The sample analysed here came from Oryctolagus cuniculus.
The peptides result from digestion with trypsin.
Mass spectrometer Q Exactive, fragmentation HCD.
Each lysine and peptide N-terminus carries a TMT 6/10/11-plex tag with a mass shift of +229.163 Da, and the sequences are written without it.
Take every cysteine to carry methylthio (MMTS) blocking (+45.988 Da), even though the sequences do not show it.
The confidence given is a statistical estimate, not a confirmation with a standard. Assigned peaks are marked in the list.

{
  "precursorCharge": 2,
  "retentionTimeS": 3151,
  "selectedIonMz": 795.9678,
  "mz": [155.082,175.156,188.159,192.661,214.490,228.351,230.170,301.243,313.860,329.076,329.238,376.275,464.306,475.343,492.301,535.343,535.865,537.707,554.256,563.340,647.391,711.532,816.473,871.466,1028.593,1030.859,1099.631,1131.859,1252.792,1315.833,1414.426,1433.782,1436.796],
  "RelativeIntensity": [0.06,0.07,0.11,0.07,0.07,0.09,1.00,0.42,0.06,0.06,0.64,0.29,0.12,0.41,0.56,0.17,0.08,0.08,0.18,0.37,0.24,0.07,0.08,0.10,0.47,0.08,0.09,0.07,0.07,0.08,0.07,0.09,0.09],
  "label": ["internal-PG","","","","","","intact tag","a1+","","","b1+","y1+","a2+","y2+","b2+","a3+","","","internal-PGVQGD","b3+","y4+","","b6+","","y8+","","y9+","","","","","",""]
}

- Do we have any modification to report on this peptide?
  No reportable modification.

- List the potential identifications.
  VYAPGVQGDVK, probability 99%

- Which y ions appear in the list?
  y1, y2, y4, y8 and y9.